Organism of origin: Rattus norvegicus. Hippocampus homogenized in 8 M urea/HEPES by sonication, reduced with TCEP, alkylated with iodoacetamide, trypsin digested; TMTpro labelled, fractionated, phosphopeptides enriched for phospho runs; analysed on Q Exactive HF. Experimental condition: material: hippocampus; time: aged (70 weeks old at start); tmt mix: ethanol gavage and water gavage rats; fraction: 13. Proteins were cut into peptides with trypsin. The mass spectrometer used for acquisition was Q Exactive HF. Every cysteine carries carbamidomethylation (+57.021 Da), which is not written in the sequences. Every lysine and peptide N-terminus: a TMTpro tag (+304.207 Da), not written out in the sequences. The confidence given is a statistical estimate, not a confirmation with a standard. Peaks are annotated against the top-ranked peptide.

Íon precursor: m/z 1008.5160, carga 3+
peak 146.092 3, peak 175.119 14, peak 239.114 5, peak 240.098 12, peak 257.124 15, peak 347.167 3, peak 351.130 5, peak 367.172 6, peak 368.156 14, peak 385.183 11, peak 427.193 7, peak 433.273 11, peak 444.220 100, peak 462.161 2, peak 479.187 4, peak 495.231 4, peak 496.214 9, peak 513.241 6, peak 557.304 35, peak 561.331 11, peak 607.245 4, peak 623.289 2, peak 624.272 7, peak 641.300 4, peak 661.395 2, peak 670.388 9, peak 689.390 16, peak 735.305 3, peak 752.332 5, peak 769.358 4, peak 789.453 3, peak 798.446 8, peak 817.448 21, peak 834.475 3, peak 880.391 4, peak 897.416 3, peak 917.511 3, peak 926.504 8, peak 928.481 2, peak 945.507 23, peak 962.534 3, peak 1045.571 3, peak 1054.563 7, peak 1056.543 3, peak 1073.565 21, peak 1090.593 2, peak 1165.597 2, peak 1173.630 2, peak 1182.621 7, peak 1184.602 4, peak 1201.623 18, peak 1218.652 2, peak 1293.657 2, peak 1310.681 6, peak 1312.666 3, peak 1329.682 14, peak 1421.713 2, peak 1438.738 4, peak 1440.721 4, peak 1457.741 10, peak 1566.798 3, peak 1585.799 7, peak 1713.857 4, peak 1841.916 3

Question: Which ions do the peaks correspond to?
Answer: 444.220: y4 | 557.304: y5 | 945.507: b5 | 1073.565: b6 | 817.448: b4 | 1201.623: b7 | 689.390: b3 | 257.124: int. QQ | 175.119: y1 | 1329.682: b8 | 385.183: int. QQQ | 433.273: b1 | 561.331: b2 | 1457.741: b9 | 670.388: y6 | 798.446: y7 | 926.504: y8 | 427.193: y4-NH3 | 1585.799: b10 | 1054.563: y9 | 1182.621: y10 | 513.241: int. QQQQ | 1310.681: y11 | 1440.721: b9-NH3 | 1713.857: b11 | 1184.602: b7-NH3 | 1438.738: y12 | 1056.543: b6-NH3 | 917.511: a5 | 347.167: y3 | 1312.666: b8-NH3 | 789.453: a4 | 1045.571: a6 | 1841.916: b12 | 1566.798: y13 | 1293.657: y11-NH3 | 1165.597: y10-NH3 | 928.481: b5-NH3 | 1421.713: y12-NH3 | 661.395: a3 | 1173.630: a7

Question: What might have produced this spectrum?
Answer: QQQQQQQQQQQQQQQQILPGDR
Conf.: 0.99

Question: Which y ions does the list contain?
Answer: y1, y3, y4, y5, y6, y7, y8, y9, y10, y11, y12 and y13.